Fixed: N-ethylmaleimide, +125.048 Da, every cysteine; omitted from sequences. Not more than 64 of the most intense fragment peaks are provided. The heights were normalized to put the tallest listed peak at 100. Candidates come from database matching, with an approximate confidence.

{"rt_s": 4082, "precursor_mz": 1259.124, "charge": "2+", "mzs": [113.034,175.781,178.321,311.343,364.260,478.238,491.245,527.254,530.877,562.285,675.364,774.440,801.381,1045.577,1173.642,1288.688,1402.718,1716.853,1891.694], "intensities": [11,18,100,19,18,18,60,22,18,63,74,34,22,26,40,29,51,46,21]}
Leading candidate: DGTVTAANASNLNDGASALVLASQEK [90%]
Formula: C103H173N31O42
Backbone bonds with an ion: 9 of 25
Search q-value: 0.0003
Order taken from the database: D1-A9, S10-L12, G15-A16, S17-L19, S23-K26
Fragment ions: 491.245 -> y4 | 527.254 -> b6-H2O | 562.285 -> y5 | 675.364 -> y6 | 774.440 -> y7 | 801.381 -> b9 | 1045.577 -> y10 | 1173.642 -> y12 | 1288.688 -> y13 | 1402.718 -> y14 | 1716.853 -> y17

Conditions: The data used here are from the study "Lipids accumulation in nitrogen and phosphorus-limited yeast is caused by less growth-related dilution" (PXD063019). Species in the dataset: Yarrowia lipolytica and Rhodotorula toruloides. Conditions of this sample: strain: IFO0880; material: cells; method: label-free data-dependent acquisition, Orbitrap Fusion Lumos. Proteins were cut into peptides with trypsin. Fragmentation technique: HCD.